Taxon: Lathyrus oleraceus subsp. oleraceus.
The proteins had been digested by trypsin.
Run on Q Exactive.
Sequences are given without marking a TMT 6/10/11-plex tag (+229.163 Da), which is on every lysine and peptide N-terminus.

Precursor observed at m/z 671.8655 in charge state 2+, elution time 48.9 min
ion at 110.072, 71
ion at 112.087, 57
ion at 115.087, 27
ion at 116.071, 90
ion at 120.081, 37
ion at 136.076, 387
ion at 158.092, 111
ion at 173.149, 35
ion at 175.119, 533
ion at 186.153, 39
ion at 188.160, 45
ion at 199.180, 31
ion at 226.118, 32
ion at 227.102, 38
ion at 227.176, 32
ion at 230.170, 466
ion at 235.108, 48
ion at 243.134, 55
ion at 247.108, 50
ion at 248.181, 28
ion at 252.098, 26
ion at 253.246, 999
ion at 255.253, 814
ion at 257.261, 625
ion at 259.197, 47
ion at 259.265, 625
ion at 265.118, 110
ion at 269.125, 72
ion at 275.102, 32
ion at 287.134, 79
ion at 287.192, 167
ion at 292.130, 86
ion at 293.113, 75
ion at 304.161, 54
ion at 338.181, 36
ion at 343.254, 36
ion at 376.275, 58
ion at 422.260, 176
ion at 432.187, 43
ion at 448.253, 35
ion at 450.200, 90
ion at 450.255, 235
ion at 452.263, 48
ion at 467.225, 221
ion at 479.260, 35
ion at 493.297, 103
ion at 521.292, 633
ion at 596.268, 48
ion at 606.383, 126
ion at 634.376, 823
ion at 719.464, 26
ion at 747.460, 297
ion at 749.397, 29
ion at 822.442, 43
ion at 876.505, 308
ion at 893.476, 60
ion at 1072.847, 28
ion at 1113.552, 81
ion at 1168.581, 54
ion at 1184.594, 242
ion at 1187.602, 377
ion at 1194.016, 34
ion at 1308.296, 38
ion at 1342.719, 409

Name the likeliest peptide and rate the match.
GYALIEYER
Conf.: 99%

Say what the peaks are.
mz,ion
634.376,b4
521.292,b3
175.119,y1
230.170,tag ion
1342.719,precursor
136.076,imm. Y
876.505,b6
747.460,b5
450.255,b2
467.225,y3
422.260,a2
287.192,b1
606.383,a4
158.092,y1-NH3
265.118,internal EY-CO
493.297,a3
450.200,y3-NH3
287.134,y2-NH3
293.113,internal EY
893.476,y7
112.087,imm. R-NH3
243.134,internal IE
304.161,y2
235.108,internal YA
596.268,y4
259.197,a1
822.442,y6
275.102,internal EY-H2O
227.176,internal LI
199.180,internal LI-CO
719.464,a5

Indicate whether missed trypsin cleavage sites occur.
No missed cleavages.

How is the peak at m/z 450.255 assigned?
The ion b2 accounts for m/z 450.255: the first 2 residues (GY), charge 1+.